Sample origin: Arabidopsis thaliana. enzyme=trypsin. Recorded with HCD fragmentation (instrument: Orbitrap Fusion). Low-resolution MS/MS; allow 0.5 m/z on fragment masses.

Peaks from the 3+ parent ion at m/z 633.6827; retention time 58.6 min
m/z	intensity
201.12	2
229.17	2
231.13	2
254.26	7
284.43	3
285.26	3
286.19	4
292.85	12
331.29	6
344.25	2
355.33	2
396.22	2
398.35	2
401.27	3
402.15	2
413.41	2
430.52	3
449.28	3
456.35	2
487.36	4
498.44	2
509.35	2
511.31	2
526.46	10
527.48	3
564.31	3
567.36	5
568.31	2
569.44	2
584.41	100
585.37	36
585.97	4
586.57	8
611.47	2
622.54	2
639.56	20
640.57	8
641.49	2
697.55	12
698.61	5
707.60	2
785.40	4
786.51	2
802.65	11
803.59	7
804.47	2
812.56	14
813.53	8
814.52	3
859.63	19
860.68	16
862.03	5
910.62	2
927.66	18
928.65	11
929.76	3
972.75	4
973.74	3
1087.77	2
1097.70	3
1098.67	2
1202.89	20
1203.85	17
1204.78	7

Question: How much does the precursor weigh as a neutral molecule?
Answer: Neutral mass = 3 × (m/z − 1.00728) = 1898.026 Da.

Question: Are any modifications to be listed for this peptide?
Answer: No, none to report.

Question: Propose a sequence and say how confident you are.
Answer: KGVQLLYGLDDLPRPSQ
Confidence in the match: almost certain

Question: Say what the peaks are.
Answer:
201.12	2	?
229.17	2	?
231.13	2	?
254.26	7	?
284.43	3	?
285.26	3	b(3)+
286.19	4	?
292.85	12	y(5)++
331.29	6	y(3)+
344.25	2	?
355.33	2	?
396.22	2	?
398.35	2	?
401.27	3	?
402.15	2	?
413.41	2	b(4)+
430.52	3	b(8)++
449.28	3	?
456.35	2	?
487.36	4	y(4)+
498.44	2	a(5)+
509.35	2	?
511.31	2	?
526.46	10	b(5)+
527.48	3	b(5)+ 13C
564.31	3	?
567.36	5	?
568.31	2	?
569.44	2	?
584.41	100	y(5)+
585.37	36	y(5)+ 13C
585.97	4	?
586.57	8	?
611.47	2	?
622.54	2	?
639.56	20	b(6)+
640.57	8	b(6)+ 13C
641.49	2	?
697.55	12	y(6)+
698.61	5	y(6)+ 13C
707.60	2	?
785.40	4	?
786.51	2	?
802.65	11	b(7)+
803.59	7	b(7)+ 13C
804.47	2	?
812.56	14	y(7)+
813.53	8	y(7)+ 13C
814.52	3	?
859.63	19	b(8)+
860.68	16	?
862.03	5	?
910.62	2	?
927.66	18	y(8)+
928.65	11	y(8)+ 13C
929.76	3	?
972.75	4	b(9)+
973.74	3	b(9)+ 13C
1087.77	2	b(10)+
1097.70	3	y(10)+
1098.67	2	y(10)+ 13C
1202.89	20	b(11)+
1203.85	17	b(11)+ 13C
1204.78	7	?

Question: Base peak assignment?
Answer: The ion y(5)+ gives the peak at m/z 584.41; it corresponds to the last 5 residues (PRPSQ), charge 1+.